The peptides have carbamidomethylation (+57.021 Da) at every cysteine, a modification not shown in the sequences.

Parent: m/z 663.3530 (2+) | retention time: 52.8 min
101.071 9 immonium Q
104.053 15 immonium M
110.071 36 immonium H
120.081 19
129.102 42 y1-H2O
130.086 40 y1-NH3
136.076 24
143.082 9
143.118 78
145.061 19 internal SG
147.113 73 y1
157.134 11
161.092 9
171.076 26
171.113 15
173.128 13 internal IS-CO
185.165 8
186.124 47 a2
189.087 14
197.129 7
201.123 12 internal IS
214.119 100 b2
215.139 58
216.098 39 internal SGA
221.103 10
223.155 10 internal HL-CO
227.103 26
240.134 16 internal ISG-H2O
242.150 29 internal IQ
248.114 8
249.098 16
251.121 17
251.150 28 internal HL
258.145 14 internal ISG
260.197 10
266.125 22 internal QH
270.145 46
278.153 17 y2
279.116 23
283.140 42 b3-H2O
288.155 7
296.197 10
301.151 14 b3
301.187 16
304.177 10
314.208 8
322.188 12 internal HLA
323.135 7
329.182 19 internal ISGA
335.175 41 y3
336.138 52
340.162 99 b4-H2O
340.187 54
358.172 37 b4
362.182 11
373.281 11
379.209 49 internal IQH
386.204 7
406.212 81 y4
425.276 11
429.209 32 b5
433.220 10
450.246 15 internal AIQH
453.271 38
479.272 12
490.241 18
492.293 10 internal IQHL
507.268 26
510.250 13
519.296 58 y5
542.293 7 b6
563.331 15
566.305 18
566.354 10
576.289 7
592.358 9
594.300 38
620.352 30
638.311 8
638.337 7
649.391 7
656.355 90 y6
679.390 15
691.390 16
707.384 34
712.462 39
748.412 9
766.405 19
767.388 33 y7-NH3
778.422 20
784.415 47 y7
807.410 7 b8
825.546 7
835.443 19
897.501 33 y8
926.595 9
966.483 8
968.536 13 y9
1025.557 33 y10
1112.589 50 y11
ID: (carb)-GISGAIQHLAGMK [high, 99%]
PTMs: carbamylation on the N-terminus
Calculated monoisotopic mass: 1324.6922 Da
Backbone bonds with an ion: 11 of 12
From protein: Electron transfer flavoprotein subunit alpha, mitochondrial (ETFA, P13804)
Location: 279-291
Order not fixed by the main ion series: G1-I2

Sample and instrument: Taxon: Homo sapiens. Sample conditions: clinical group: histologically normal; time: adult; material: monocytes; extract: basic reversed-phase peptide fractionation; method: basic reversed-phase fractionation, LTQ Orbitrap Velos; fraction: 02. Tandem mass spectra were obtained by HCD.